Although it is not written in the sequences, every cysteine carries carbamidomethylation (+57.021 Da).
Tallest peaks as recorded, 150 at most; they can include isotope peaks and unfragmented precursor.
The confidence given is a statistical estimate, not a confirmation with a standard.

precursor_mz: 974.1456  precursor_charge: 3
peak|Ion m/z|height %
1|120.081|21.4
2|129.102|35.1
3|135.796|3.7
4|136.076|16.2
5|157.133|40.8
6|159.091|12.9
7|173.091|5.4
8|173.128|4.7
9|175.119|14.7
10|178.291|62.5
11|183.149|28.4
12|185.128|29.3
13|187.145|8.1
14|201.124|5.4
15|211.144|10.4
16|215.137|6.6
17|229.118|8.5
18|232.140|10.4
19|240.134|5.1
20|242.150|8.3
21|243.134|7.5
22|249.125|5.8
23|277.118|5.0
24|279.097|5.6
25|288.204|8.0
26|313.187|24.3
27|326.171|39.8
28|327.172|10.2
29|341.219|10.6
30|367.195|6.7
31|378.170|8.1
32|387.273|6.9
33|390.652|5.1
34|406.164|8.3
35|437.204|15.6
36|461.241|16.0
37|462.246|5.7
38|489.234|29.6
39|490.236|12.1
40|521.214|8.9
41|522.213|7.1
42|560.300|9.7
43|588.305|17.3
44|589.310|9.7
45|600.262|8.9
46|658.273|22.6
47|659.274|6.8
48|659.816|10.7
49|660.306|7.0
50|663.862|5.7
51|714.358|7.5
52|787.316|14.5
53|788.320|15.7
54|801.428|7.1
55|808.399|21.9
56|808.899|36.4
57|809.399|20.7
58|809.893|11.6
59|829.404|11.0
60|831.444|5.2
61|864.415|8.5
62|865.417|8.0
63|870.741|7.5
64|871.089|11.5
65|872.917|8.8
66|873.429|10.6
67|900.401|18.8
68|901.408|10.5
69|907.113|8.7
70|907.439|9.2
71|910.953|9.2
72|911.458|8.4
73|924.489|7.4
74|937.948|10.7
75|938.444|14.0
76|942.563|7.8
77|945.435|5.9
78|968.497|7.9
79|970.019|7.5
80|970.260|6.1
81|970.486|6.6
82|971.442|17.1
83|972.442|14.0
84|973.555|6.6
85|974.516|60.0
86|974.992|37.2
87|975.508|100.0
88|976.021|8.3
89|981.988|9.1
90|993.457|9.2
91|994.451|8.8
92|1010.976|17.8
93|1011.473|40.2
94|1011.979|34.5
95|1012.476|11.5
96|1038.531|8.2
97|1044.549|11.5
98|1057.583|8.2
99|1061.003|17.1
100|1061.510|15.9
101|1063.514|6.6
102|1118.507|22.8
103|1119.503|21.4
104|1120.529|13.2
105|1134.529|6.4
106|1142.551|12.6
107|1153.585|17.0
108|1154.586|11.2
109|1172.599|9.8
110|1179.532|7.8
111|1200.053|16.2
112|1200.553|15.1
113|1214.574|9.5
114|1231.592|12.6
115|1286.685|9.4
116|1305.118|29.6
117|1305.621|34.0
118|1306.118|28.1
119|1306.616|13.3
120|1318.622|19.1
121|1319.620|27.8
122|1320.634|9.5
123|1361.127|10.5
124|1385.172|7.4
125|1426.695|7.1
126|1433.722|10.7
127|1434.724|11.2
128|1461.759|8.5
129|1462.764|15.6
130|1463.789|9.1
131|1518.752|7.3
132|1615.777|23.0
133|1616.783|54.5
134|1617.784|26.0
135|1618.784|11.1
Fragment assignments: 175.119 = y1 +R, 232.140 = y2 +G, 521.214 = y4 +CE, 658.273 = y5 +H, 787.316 = y6 +E, 900.401 = y7 +L, 971.442 = y8 +A, 1118.507 = y9 +F, 1231.592 = y10 +L, 1318.622 = y11 +S, 659.816 = y11++, 1518.752 = y13 +SI, 1615.777 = y14 +P, 808.399 = y14++, 872.917 = y15++ +E, 1010.976 = y17++ +FE, 185.128 = b2 +AL, 313.187 = b3 +Q, 1214.574 = y10-NH3, 864.415 = y15-NH3++, 157.133 = a2, 326.171 = internal PID, 406.164 = internal FEE, 461.241 = internal FALE, 489.234 = internal PIDY, 588.305 = internal PIDYV, 120.081 = F immonium, 136.076 = Y immonium, 327.172 = internal PID iso1, 462.246 = internal FALE iso1, 490.236 = internal PIDY iso1, 589.310 = internal PIDYV iso1, 659.274 = y5 iso1, 808.899 = y14++ iso1, 809.399 = y14++ iso2, 901.408 = y7 iso1, 972.442 = y8 iso1, 1011.473 = y17++ iso1, 1011.979 = y17++ iso2, 1012.476 = y17++ iso3, 1119.503 = y9 iso1, 1319.620 = y11 iso1, 1320.634 = y11 iso2
Proposed sequence: ALQPIDYVFEEPSISLFALEHCEGR (confidence 99%)
Modified residues: only the fixed ones
Elemental formula: C132H198N32O41S
Calculated monoisotopic mass: 2919.4113 Da
Error: +1.3 ppm
Taxon: Mus musculus
Observed mass: 2919.415 Da

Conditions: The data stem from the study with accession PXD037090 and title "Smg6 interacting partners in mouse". Sampled organism(s): Mus musculus. The sample: material: chromatoid body from testis; genotype: Smg6 germ-cell conditional knockout (Ngn3-Cre); extract: DDX4 immunoprecipitation (chromatoid body isolation). Proteolytic enzyme: trypsin. Fragmentation: HCD; instrument: LTQ Orbitrap Elite.